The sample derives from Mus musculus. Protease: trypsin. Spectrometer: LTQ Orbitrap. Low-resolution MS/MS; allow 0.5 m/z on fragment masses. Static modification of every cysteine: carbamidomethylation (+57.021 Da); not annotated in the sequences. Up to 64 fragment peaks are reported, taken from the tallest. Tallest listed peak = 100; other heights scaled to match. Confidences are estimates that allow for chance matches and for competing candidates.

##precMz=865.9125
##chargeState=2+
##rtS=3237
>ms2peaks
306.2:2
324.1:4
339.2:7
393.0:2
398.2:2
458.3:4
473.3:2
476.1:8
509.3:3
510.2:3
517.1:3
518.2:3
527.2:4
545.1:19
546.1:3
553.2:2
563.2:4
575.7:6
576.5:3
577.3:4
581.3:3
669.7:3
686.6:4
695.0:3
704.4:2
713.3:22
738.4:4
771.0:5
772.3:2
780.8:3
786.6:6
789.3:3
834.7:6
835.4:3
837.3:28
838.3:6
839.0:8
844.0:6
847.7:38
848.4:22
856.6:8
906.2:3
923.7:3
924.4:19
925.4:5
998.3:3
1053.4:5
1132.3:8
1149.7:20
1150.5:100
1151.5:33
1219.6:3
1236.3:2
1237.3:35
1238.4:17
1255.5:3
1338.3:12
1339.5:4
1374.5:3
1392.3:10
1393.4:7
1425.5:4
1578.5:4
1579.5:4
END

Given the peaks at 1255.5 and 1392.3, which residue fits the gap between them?
Taking the difference yields 136.8, in agreement with histidine (H), residue mass 137.1.

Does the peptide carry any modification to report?
Yes, the peptide bears a heavy SILAC label on K15.

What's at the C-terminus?
Lysine, K.

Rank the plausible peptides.
TGFSTSPESPYTHWK[Label:13C(6)]
Match probability: 99%

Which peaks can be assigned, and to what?
306.2 [b3], 339.2 [y2], 393.0 [b4], 458.3 [y3-H2O], 476.1 [y3 or b5-H2O], 527.2 [y8^2+], 553.2 [a6], 563.2 [b6-H2O], 575.7 [y9^2+], 577.3 [y4], 581.3 [b6], 669.7 [y11^2+], 713.3 [y12^2+], 789.3 [b8-H2O], 837.3 [y6], 838.3 [y6 isotope], 906.2 [y7-H2O], 924.4 [y7], 925.4 [y7 isotope], 1053.4 [y8], 1132.3 [y9-H2O], 1150.5 [y9], 1151.5 [y9 isotope], 1237.3 [y10], 1238.4 [y10 isotope], 1255.5 [b12], 1338.3 [y11], 1339.5 [y11 isotope], 1374.5 [b13-H2O], 1392.3 [b13], 1393.4 [b13 isotope], 1425.5 [y12], 1578.5 [b14], 1579.5 [b14 isotope]

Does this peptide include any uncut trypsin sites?
No missed sites.

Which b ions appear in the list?
b3, b4, b6, b12, b13 and b14.